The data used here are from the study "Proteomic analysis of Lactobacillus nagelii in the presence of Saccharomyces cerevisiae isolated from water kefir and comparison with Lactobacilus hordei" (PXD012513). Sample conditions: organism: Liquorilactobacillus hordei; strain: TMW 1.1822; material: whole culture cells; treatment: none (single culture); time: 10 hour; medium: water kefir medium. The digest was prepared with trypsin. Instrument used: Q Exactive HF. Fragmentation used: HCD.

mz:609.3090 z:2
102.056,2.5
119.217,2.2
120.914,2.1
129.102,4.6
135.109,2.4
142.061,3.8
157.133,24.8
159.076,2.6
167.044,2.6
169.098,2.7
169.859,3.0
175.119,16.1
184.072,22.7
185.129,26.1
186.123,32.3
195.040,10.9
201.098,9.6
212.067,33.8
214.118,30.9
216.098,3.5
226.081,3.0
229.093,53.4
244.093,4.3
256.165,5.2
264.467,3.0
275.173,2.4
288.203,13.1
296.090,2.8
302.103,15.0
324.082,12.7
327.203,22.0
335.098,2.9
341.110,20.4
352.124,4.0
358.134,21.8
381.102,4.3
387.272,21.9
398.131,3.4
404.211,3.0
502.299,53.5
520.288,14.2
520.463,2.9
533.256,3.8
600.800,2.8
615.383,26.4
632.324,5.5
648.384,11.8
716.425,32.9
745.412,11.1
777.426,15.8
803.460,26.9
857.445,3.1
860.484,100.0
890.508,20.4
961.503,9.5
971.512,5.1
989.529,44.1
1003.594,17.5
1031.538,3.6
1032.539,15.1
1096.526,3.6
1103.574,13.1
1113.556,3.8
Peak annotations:
m/z 175.119: y1
m/z 288.203: y2
m/z 387.272: y3
m/z 502.299: y4
m/z 615.383: y5
m/z 716.425: y6
m/z 803.460: y7
m/z 860.484: y8
m/z 989.529: y9
m/z 1103.574: y10
m/z 229.093: b2
m/z 358.134: b3
m/z 971.512: y9-H2O
m/z 212.067: b2-NH3
m/z 341.110: b3-NH3
m/z 398.131: b4-NH3
m/z 201.098: a2
m/z 600.800: parent-NH3^2+
m/z 216.098: NE-CO internal
m/z 226.081: NE-H2O internal
m/z 244.093: NE internal
m/z 102.056: immonium E
Interpretation: NNEGSTLDVLR (very strong, 99%)
PTMs: none; Molecular formula: C49H84N16O20; Monoisotopic mass: 1216.6048 Da; Bonds covered: 10 of 10; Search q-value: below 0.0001; From protein: Universal stress protein (BSQ49_00220, A0A3Q8CKZ3); Location: 31-41
Apparently also in the isolation window: NVLLEKPFTR [z=2] - b2 214.118, b3 327.203, y4 520.288, y5 648.384, y6 777.426, y7 890.508, y8 1003.594